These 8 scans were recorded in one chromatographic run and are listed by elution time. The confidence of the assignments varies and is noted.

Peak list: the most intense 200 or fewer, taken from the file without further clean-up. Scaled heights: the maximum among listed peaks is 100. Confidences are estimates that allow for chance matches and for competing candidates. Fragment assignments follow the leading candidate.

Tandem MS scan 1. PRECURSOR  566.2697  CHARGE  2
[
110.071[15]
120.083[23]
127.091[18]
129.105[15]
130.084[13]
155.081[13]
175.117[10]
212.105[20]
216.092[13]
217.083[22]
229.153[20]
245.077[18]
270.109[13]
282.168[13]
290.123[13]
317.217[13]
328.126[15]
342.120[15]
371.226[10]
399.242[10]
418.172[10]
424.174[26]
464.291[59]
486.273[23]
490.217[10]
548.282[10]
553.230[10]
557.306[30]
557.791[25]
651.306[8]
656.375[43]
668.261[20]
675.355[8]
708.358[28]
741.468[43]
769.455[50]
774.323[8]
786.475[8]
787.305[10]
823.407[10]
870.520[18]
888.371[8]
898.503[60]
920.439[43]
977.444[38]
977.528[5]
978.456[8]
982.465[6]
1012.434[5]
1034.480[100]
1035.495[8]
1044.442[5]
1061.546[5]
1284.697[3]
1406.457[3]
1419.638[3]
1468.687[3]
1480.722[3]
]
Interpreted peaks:
120.083 immonium F
130.084 y1-NH3
155.081 b2
212.105 b3
270.109 internal-GPD
317.217 y3
424.174 b5
464.291 y4
553.230 b6
668.261 b7
708.358 y6
920.439 y8
977.444 y9
978.456 y9+i
1034.480 y10
Match: PGGPDEDFGIK (0.99)
Bond coverage: 7 of 10
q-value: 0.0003

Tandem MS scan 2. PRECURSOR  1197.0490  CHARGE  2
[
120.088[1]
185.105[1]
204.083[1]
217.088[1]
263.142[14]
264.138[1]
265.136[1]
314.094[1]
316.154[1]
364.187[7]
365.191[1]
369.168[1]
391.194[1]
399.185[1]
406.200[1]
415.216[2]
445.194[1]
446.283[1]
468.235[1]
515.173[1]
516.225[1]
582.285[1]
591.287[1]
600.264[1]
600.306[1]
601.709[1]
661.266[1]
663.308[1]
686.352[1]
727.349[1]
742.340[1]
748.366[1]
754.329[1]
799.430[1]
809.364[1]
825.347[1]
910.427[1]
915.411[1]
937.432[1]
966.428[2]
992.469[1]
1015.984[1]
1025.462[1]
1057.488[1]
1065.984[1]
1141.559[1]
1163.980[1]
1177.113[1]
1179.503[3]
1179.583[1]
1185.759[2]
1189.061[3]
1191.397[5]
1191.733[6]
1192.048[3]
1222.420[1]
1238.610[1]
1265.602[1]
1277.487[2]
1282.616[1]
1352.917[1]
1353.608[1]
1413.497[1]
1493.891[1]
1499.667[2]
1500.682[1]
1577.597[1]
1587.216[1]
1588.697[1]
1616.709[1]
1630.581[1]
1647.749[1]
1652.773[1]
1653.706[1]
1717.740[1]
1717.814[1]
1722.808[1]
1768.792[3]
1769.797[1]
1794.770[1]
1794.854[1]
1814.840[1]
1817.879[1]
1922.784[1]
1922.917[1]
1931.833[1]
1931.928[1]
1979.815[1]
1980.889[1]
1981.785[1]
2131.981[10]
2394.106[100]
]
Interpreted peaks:
263.142 y2
316.154 b3
364.187 y3
365.191 y3+i
415.216 b4
582.285 b6-H2O
600.306 b6
742.340 y12^2
910.427 b8
966.428 y8-H2O
1025.462 b9
1057.488 b18-NH3^2
1065.984 b18^2
1652.773 b14
Match: SEVVGQFYDDLRNEDYVTPF (0.90)
Bond coverage: 8 of 19
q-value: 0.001

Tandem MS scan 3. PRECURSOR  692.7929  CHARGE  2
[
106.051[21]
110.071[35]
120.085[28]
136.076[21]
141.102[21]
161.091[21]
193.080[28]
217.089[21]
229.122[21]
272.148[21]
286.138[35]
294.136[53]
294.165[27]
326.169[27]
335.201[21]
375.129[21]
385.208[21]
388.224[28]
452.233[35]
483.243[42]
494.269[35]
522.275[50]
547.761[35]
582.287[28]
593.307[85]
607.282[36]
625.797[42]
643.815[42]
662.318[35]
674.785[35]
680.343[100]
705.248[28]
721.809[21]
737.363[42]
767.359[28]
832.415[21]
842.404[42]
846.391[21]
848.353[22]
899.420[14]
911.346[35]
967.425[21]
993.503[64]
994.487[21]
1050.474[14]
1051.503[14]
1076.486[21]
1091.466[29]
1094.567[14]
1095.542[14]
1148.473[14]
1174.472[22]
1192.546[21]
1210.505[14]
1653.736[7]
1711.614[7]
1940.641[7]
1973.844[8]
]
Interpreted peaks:
106.051 y1
110.071 immonium H
193.080 y2
229.122 b2
286.138 b3
294.136 y3
385.208 b4
522.275 b5
547.761 b11-H3PO4^2
593.307 b6
607.282 y6-H3PO4
643.815 p-H3PO4^2
662.318 b7-H2O
680.343 b7
705.248 y6
993.503 b10-H3PO4
1091.466 b10
1174.472 b11-H2O
Match: DLGVHASPS(+79.97)FTSS (0.95)
Bond coverage: 9 of 12
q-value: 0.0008

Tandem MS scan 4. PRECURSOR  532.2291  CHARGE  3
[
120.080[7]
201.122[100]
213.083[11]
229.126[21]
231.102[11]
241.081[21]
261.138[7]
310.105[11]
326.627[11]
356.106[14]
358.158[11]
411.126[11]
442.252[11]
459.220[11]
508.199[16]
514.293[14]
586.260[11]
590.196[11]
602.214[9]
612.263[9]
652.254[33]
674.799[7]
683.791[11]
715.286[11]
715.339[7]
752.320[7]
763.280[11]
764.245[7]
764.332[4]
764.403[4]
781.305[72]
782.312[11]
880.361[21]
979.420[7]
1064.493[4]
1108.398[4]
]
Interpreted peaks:
201.122 a2
358.158 b3
683.791 y9^2
763.280 y4-H2O
781.305 y4
782.312 y4+i
880.361 y5
Match: DIEEDIVPTC(+305.07)R (0.35) / another sequence or form (0.65)

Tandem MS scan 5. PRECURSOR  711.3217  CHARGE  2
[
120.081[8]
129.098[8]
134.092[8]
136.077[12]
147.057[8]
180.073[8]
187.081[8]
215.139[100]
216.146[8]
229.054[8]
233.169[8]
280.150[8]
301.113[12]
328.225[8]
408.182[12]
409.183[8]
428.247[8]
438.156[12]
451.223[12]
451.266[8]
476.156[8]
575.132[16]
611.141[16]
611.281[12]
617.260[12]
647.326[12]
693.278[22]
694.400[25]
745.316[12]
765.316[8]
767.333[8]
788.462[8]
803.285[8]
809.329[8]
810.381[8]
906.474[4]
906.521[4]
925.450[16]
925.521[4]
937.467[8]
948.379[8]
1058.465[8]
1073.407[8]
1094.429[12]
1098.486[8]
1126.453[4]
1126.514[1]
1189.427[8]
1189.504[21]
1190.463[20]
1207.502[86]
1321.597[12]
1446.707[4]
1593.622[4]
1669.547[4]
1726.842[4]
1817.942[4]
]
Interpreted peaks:
120.081 immonium F
215.139 y2
301.113 b3
328.225 y3
745.316 b7-CH4SO
809.329 b7
1094.429 b10
1189.504 b11-H2O
1190.463 b11-NH3
1207.502 b11
Match: EGNFDM(+15.99)VGNNIPV (0.55) / another sequence or form (0.45)

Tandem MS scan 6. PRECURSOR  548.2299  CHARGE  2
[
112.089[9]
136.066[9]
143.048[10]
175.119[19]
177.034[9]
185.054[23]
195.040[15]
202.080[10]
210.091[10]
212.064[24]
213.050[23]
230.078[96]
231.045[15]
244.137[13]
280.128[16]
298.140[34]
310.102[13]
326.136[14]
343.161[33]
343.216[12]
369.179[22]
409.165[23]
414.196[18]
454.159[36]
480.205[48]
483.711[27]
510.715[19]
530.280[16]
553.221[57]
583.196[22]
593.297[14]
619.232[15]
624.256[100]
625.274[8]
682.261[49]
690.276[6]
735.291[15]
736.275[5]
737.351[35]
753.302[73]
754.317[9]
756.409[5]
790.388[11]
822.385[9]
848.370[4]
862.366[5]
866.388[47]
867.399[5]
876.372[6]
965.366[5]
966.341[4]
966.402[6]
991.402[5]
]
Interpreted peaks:
175.119 y1
202.080 a2
212.064 b2-H2O
213.050 b2-NH3
230.078 b2
326.136 b3-NH3
343.161 b3
414.196 b4
682.261 y3
735.291 y4-H2O
736.275 y4-NH3
753.302 y4
866.388 y5
867.399 y5+i
Match: DNLAC(+305.07)VR (0.90)
Bond coverage: 4 of 6
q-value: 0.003

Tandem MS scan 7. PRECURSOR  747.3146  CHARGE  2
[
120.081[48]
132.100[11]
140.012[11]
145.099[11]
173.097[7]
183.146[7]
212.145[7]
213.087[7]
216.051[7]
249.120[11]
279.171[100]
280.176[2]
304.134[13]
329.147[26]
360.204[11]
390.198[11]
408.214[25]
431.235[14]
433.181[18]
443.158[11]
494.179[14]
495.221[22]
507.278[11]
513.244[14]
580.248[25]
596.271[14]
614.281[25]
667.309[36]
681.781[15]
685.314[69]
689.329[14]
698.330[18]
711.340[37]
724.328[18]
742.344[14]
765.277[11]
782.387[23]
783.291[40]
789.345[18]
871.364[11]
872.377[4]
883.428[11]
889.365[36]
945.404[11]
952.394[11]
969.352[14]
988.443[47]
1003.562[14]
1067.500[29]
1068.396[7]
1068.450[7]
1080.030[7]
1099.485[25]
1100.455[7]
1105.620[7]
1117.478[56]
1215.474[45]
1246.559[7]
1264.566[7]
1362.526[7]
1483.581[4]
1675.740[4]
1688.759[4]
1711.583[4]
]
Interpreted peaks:
120.081 immonium F
132.100 y1
145.099 a2
279.171 y2
280.176 y2+i
304.134 internal-GM(+15.99)V
329.147 b4-H3PO4
390.198 y3-H2O
408.214 y3
507.278 y4
614.281 b7-H3PO4
685.314 b8-H3PO4
698.330 p-H3PO4^2
711.340 y6
742.344 b9-H3PO4
765.277 b8-H2O
782.387 y7
783.291 b8
883.428 y8
889.365 b10-H3PO4
969.352 b10-H2O
988.443 b11-H3PO4
1067.500 y10
1068.396 b11-H2O
1117.478 b12-H3PO4
1215.474 b12
1264.566 b13-H3PO4
1362.526 b13
Match: TASS(+79.97)PSTAGM(+15.99)VEFL (0.55) / T(+79.97)ASSPSTAGM(+15.99)VEFL (0.35) / TAS(+79.97)SPSTAGM(+15.99)VEFL (0.05)
The fragments leave the site open.

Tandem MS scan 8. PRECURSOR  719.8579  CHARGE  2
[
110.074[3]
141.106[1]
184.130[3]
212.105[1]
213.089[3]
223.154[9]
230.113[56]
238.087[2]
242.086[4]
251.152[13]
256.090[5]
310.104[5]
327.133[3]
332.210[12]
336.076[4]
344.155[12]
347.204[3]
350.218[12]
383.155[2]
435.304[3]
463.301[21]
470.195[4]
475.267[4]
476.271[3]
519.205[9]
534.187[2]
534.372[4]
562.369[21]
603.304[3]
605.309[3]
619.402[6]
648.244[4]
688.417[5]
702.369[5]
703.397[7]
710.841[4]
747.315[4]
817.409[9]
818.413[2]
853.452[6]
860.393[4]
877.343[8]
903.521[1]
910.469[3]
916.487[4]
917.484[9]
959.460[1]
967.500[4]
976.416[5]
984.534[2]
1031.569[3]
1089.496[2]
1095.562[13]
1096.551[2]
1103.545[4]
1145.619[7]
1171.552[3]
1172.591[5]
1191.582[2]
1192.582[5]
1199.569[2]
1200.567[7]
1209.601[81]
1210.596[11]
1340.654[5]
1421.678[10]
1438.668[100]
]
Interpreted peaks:
212.105 y2-H2O
213.089 y2-NH3
223.154 a2
230.113 y2
251.152 b2
327.133 y3-NH3
332.210 b3-H2O
344.155 y3
350.218 b3
435.304 a4
463.301 b4
534.372 a5
562.369 b5
605.309 b12^2
688.417 b7-H2O
853.452 b8
877.343 y9
967.500 b10
976.416 y10
1089.496 y11
1095.562 b11
1191.582 b12-H2O
1192.582 b12-NH3
1209.601 b12
1210.596 b12+i
Match: HIVIVGSM(+15.99)GGQNPN (0.50) / HIVLVGSM(+15.99)GGQNPN (0.50)
Leucine and isoleucine cannot be told apart here.

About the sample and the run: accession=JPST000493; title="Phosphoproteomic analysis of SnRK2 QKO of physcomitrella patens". Phosphopeptide analysis by LC-MS/MS on a TripleTOF 5600; identification with Mascot and label-free quantification with Skyline. Sample details: organism: Physcomitrella patens. Digestion was done with trypsin. Instrument used: TripleTOF 5600.